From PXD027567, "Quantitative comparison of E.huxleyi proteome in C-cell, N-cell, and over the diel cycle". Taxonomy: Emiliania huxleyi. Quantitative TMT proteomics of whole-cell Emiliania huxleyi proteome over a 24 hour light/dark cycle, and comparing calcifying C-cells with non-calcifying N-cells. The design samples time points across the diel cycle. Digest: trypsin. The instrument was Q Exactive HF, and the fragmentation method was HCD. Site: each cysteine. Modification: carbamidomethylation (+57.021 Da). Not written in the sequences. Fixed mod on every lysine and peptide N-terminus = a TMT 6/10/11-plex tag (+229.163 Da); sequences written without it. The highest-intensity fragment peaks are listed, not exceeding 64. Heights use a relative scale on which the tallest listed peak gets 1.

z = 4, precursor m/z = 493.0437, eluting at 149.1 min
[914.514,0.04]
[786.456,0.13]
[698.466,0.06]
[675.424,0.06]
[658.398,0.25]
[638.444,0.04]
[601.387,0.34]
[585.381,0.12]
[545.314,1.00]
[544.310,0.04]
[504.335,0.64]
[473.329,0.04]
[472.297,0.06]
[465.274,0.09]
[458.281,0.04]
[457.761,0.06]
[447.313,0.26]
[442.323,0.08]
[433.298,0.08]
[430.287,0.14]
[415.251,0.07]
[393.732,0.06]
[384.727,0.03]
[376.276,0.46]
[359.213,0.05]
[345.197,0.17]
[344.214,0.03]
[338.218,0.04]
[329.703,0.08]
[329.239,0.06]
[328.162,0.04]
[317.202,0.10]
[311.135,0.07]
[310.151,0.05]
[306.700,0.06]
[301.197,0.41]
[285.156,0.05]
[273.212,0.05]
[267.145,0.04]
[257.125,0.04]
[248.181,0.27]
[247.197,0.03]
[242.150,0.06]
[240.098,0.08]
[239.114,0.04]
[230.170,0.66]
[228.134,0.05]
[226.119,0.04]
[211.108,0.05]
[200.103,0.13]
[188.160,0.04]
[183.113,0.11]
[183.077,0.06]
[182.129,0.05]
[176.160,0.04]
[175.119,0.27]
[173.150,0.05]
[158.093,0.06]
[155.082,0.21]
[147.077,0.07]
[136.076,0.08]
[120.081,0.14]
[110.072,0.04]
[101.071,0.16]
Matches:
1. SLDLQQAQVGVPGAK: high
Modifications: only the fixed ones | Calculated mass: 1968.1410 Da | Error: +2.4 ppm | Share of listed intensity explained: 63% | Bonds covered: 10 of 14 | Source protein: Uncharacterized protein (EHUX00137_LOCUS28371, A0A7S3SX66) | Residues: 125-139 | Residues whose order the peaks leave open: A7-V11
Assignments:
[914.514,0.04] b6
[786.456,0.13] b5
[698.466,0.06] unassigned
[675.424,0.06] unassigned
[658.398,0.25] b4
[638.444,0.04] unassigned
[601.387,0.34] y4
[585.381,0.12] unassigned
[545.314,1.00] b3
[544.310,0.04] unassigned
[504.335,0.64] y3
[473.329,0.04] unassigned
[472.297,0.06] unassigned
[465.274,0.09] unassigned
[458.281,0.04] unassigned
[457.761,0.06] unassigned
[447.313,0.26] y2
[442.323,0.08] unassigned
[433.298,0.08] unassigned
[430.287,0.14] b2
[415.251,0.07] unassigned
[393.732,0.06] unassigned
[384.727,0.03] unassigned
[376.276,0.46] y1
[359.213,0.05] unassigned
[345.197,0.17] unassigned
[344.214,0.03] unassigned
[338.218,0.04] unassigned
[329.703,0.08] unassigned
[329.239,0.06] unassigned
[328.162,0.04] internal QQA
[317.202,0.10] b1
[311.135,0.07] unassigned
[310.151,0.05] unassigned
[306.700,0.06] unassigned
[301.197,0.41] y4 2+
[285.156,0.05] internal QVG
[273.212,0.05] unassigned
[267.145,0.04] unassigned
[257.125,0.04] internal QQ
[248.181,0.27] unassigned
[247.197,0.03] unassigned
[242.150,0.06] internal LQ
[240.098,0.08] unassigned
[239.114,0.04] unassigned
[230.170,0.66] intact tag
[228.134,0.05] internal QV
[226.119,0.04] internal PGA
[211.108,0.05] unassigned
[200.103,0.13] internal QA
[188.160,0.04] unassigned
[183.113,0.11] unassigned
[183.077,0.06] unassigned
[182.129,0.05] unassigned
[176.160,0.04] unassigned
[175.119,0.27] unassigned
[173.150,0.05] unassigned
[158.093,0.06] unassigned
[155.082,0.21] internal PG
[147.077,0.07] unassigned
[136.076,0.08] unassigned
[120.081,0.14] unassigned
[110.072,0.04] unassigned
[101.071,0.16] immonium Q